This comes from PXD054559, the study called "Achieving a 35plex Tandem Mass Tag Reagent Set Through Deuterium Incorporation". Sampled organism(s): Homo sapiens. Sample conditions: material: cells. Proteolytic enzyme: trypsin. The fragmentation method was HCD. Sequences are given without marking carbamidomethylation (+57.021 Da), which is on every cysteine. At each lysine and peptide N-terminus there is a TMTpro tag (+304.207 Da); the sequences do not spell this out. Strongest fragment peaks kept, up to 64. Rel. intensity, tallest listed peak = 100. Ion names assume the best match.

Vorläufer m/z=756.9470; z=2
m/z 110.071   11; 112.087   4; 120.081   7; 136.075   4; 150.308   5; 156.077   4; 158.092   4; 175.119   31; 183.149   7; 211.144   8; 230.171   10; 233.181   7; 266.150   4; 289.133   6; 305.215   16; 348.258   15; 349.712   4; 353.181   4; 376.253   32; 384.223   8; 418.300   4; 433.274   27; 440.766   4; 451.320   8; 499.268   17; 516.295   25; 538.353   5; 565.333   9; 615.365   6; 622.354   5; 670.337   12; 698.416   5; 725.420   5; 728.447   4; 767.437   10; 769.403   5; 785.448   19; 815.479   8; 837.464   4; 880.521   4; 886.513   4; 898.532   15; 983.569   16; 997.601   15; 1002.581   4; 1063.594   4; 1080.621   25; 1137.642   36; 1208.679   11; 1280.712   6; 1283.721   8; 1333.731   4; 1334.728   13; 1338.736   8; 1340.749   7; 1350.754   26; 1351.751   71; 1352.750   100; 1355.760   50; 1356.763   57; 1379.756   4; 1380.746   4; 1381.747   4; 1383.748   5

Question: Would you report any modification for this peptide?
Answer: Modifications to report: none.

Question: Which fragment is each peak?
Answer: 175.119 y1; 516.295 y4; 615.365 y5; 728.447 y6; 815.479 y7; 886.513 y8; 983.569 y9; 1080.621 y10; 1137.642 y11; 376.253 b1; 433.274 b2; 698.416 b5; 785.448 b6; 898.532 b7; 997.601 b8; 158.092 y1-NH3; 289.133 y2-NH3; 499.268 y4-NH3; 1063.594 y10-NH3; 767.437 b6-H2O; 880.521 b7-H2O; 348.258 a1; 266.150 internal-PPA; 353.181 internal-PPAS; 565.333 internal-PPASIV; 112.087 immonium R-NH3; 305.215 whole tag

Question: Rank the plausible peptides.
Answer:
1. AGPPASIVPLMR	99%